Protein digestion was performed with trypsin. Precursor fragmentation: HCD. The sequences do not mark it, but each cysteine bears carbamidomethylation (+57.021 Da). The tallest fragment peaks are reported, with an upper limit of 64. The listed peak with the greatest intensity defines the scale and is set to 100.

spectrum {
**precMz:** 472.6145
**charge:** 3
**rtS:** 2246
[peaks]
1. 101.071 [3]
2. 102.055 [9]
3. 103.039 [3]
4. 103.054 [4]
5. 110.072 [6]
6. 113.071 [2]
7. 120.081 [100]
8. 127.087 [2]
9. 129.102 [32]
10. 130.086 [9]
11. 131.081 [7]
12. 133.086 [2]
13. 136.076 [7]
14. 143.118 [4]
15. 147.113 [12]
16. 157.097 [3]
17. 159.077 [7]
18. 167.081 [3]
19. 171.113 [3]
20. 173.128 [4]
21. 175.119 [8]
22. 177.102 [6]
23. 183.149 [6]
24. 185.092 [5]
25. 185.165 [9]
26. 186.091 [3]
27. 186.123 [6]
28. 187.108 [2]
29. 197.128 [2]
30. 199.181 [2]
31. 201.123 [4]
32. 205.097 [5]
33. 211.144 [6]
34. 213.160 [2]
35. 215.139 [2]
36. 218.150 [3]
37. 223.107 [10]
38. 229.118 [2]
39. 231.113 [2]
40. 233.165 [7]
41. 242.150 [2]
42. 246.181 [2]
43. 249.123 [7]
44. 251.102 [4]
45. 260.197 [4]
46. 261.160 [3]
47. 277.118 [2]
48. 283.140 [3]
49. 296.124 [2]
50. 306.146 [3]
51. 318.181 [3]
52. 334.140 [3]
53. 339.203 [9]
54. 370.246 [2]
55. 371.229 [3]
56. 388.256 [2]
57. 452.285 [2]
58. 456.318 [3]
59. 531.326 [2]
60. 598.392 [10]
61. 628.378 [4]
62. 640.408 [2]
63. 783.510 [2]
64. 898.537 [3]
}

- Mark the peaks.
    101.07 imm. Q
  120.08 imm. F
  129.10 y1-H2O
  130.09 y1-NH3
  131.08 a2
  147.11 y1
  159.08 b2
  177.10 internal-GF-CO
  183.15 internal-PI-CO
  185.17 internal-LV-CO
  186.12 internal-GK
  205.10 internal-GF
  211.14 internal-PI
  213.16 internal-LV
  233.17 internal-FL-CO
  242.15 internal-IQ
  260.20 y2
  261.16 internal-FL
  306.15 b3
  318.18 internal-GFL
  339.20 internal-PIQ
  370.25 y3-H2O
  371.23 y3-NH3
  388.26 y3
  452.29 internal-PIQL
  598.39 y5
  783.51 y7
  898.54 y8

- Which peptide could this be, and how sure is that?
  TGFLVDGKPIQLK [0.99]

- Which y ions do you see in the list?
  y1, y2, y3, y5, y7 and y8.

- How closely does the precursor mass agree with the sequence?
  With a calculated m/z of 472.6134, the error comes to +2.3 ppm.

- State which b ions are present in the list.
  b2 and b3.

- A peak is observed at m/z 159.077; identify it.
  At m/z 159.077 the ion is b2, which denotes the first 2 residues (TG), charge 1+.